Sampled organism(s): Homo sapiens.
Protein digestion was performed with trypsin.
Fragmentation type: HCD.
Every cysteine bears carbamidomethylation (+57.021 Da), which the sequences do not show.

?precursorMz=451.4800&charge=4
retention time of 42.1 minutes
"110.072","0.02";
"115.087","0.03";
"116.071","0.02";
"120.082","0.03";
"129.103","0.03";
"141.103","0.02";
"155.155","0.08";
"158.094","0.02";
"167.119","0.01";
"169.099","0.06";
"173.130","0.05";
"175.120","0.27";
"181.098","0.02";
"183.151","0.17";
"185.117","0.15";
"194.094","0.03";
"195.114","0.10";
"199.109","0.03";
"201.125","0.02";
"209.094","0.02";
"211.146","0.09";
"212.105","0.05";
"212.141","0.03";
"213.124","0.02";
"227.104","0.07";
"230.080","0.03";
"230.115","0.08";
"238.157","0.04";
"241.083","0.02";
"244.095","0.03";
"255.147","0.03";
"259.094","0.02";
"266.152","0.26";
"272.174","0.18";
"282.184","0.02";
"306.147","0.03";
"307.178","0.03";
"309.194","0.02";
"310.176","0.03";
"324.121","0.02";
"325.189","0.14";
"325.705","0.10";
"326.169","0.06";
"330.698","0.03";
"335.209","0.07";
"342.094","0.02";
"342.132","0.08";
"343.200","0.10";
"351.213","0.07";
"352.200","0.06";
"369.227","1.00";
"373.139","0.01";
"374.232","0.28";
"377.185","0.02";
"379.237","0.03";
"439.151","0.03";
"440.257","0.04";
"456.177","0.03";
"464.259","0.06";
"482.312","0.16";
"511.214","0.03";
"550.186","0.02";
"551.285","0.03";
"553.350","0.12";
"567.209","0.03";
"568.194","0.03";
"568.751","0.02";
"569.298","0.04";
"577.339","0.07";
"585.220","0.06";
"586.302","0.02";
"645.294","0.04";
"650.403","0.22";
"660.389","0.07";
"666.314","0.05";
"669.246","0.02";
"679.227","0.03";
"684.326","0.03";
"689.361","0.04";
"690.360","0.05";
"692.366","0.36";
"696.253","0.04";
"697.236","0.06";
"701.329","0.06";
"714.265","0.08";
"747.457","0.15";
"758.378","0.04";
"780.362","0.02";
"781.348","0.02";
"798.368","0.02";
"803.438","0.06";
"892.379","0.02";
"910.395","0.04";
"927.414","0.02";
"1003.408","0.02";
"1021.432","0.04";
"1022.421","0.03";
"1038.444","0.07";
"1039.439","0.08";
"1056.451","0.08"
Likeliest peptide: QTLPEDNEEPPALPPR (confidence 0.90)
Elemental formula: C78H123N21O28
Calculated monoisotopic mass: 1801.8846 Da
Error: +3.5 ppm
Share of listed intensity explained: 70%
Taxon: Homo sapiens
Residues the ladder does not order: Q1-T2
Labelled peaks: 175.120 y1 | 272.174 y2 | 369.227 y3 | 185.117 y3++ | 482.312 y4 | 553.350 y5 | 650.403 y6 | 325.705 y6++ | 747.457 y7 | 374.232 y7++ | 230.115 b2 | 343.200 b3 | 440.257 b4 | 569.298 b5 | 684.326 b6 | 798.368 b7 | 927.414 b8 | 1056.451 b9 | 158.094 y1-NH3 | 255.147 y2-NH3 | 352.200 y3-NH3 | 212.105 b2-H2O | 325.189 b3-H2O | 551.285 b5-H2O | 666.314 b6-H2O | 780.362 b7-H2O | 781.348 b7-NH3 | 1038.444 b9-H2O | 1039.439 b9-NH3 | 141.103 int(PA-CO) | 167.119 int(PP-CO) | 169.099 int(PA) | 183.151 int(LP-CO) | 195.114 int(PP) | 199.109 int(PE-CO) | 209.094 int(PE-H2O) | 211.146 int(LP) | 227.104 int(PE) | 230.080 int(DN) | 241.083 int(EE-H2O) | 244.095 int(NE) | 259.094 int(EE) | 266.152 int(PPA) | 282.184 int(PAL) | 324.121 int(PED-H2O) | 342.132 int(PED) | 373.139 int(NEE) | 379.237 int(PPAL) | 456.177 int(PEDN) | 585.220 int(PEDNE) | 714.265 int(PEDNEE)